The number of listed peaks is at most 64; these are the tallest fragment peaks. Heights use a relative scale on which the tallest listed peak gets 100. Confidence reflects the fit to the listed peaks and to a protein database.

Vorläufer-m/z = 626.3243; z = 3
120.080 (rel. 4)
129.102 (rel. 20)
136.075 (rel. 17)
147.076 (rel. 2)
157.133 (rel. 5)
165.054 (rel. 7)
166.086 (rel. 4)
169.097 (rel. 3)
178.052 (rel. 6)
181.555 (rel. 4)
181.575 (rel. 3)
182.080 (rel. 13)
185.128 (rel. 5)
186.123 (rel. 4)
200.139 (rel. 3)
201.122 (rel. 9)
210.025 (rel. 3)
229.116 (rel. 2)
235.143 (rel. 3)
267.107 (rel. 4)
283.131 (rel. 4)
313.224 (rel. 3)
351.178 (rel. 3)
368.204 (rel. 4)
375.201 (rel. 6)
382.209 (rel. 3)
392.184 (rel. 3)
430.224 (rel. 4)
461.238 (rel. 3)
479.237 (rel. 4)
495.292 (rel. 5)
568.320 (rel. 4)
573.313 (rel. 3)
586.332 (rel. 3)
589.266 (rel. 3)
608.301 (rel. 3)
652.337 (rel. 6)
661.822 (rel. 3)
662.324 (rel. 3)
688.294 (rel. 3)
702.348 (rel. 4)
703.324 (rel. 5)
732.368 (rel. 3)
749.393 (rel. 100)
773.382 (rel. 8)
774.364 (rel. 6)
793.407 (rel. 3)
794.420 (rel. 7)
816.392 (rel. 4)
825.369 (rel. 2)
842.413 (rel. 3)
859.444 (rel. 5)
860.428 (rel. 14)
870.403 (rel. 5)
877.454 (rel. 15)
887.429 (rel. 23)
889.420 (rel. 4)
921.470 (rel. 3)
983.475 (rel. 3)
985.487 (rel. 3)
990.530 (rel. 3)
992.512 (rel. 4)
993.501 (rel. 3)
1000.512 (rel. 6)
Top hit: LAKMEEANIQPNRVTY (99%)
Formula: C81H133N23O26S
Monoisotopic mass: 1875.9513 Da
Precursor mass error: -0.1 ppm
Intensity explained: 67%
Bonds covered: 11 of 15
Protein's organism: Homo sapiens
Neutral mass: 1875.951 Da
Fragment matches: y6 (749.39); b8 (887.43); imm(Y) (136.08); y7 (877.45); y7-17 (860.43); y1 (182.08); internal VT (201.12); b7 (773.38); y13-17^2 (774.36); y5 (652.34); b9 (1000.51); y6^2 (375.20); b8-17 (870.40); y7-18 (859.44); b2 (185.13); a2 (157.13); b6 (702.35); internal PNRVT (568.32); internal PNR (368.20); y2 (283.13); y7-18^2 (430.22); internal AK (200.14); b12-17^2+i (662.32); b3 (313.22); b5 (573.31); b12-17^2 (661.82); b9-17 (983.48); y6-17 (732.37); y8 (990.53)

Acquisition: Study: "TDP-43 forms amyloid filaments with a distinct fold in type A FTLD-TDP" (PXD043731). This one is from Homo sapiens. Proteins were digested with chymotrypsin. Precursors were fragmented using HCD; instrument: Orbitrap Eclipse.